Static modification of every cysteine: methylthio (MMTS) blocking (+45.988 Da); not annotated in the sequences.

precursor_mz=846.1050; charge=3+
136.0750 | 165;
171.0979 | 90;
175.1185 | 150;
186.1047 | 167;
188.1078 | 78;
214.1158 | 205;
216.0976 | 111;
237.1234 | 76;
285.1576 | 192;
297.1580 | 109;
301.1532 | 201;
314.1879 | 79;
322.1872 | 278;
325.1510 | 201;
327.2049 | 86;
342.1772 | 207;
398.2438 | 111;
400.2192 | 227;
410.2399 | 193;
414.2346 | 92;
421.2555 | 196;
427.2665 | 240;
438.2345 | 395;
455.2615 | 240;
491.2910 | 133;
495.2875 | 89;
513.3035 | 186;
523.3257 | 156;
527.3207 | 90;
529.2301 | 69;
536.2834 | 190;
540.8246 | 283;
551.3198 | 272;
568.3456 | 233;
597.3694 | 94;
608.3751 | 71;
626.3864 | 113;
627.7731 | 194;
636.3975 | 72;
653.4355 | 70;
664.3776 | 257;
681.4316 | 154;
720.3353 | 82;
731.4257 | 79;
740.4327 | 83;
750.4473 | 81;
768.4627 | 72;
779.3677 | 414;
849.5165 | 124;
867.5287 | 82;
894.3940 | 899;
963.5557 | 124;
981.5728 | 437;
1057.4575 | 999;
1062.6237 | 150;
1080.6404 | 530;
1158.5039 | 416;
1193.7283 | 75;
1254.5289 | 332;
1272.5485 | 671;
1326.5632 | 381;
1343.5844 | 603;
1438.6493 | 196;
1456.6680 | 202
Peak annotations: y1 (175.12); y2 (322.19); y3 (421.26); y4 (536.28); y6 (779.37); y7 (894.39); y8 (1057.46); y8^2 (529.23); y9 (1158.50); y10 (1272.55); y11 (1343.58); y12 (1456.67); b3 (285.16); b4 (342.18); b5 (455.26); b6 (568.35); b7 (681.43); b8 (768.46); b9 (867.53); b10 (981.57); b11 (1080.64); b12 (1193.73); y10-H2O (1254.53); y10-H2O^2 (627.77); y11-NH3 (1326.56); y12-H2O (1438.65); b4-NH3 (325.15); b5-NH3 (438.23); b6-NH3 (551.32); b8-H2O (750.45); b9-H2O (849.52); b10-H2O (963.56); b11-H2O (1062.62); a5 (427.27); a7 (653.44); int(NT) (216.10); int(SVN) (301.15); int(NVL) (327.20); int(SVNV) (400.22); int(LSVN) (414.23); imm(Y) (136.08)
Possible peptides:
- LGNGLLLSVNVLANTYDNEDVFR (prob. 99%)
Calculated monoisotopic mass: 2535.2969 Da; Mass error: -1.5 ppm; Matched intensity: 79%; Observed mass: 2535.293 Da; Order taken from the database: L1-N3, N18-E19

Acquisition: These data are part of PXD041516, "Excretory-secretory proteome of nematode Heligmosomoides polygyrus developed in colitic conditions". Taxon: Heligmosomoides polygyrus bakeri. L4 larvae collected 6 days post infection, cultured in vitro by sex; excretory-secretory proteins trypsin digested; LC-MS/MS on LTQ Orbitrap Elite (HCD); Mascot search against NCBInr Nematoda. Recorded for this sample: material: excretory-secretory products; time: L4 stage (6 days post infection). Digestion protease: trypsin. For these measurements the instrument was LTQ Orbitrap Elite.